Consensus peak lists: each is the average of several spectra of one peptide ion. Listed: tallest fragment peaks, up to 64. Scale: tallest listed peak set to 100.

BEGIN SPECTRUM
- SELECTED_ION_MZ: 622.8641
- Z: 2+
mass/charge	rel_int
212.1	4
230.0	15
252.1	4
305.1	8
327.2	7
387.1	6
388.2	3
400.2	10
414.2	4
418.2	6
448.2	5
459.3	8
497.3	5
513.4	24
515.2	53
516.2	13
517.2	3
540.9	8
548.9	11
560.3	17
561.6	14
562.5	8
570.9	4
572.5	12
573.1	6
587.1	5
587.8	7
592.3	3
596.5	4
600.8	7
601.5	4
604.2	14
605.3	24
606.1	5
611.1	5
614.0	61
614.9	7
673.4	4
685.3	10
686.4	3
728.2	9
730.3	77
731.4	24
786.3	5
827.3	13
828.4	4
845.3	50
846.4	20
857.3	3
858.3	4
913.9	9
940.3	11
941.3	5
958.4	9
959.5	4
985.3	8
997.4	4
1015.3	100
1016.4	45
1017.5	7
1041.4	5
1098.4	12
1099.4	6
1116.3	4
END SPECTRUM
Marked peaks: b2-H2O = 212.1 | b2 = 230.0 | b4 = 400.2 | y4 = 459.3 | b5-H2O = 497.3 | b5 = 515.2 | b5+i = 516.2 | y5 = 560.3 | y11^2 = 572.5 | precursor-H2O^2 = 614.0 | y6 = 673.4 | b7 = 685.3 | b7+i = 686.4 | y7 = 730.3 | y7+i = 731.4 | b8 = 786.3 | y8-H2O = 827.3 | y8 = 845.3 | y8+i = 846.4 | b9 = 857.3 | y9 = 958.4 | y9+i = 959.5 | b10 = 985.3 | y10-H2O = 997.4 | y10 = 1015.3 | y10+i = 1016.4 | b11 = 1098.4 | b11+i = 1099.4
Putative IDs: {"TKGIDGLTAQLK": "firm, 99%"}
Modified residues: none | Calculated mass: 1243.7136 Da | Source protein: Intermembrane phospholipid transport system binding protein MlaC (mlaC, P0ADV7) | Species: Escherichia coli | Order taken from the database: none

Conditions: Material from Escherichia coli was analysed. Fragmentation | CID. Fragment masses are of low resolution, good to about 0.5 m/z.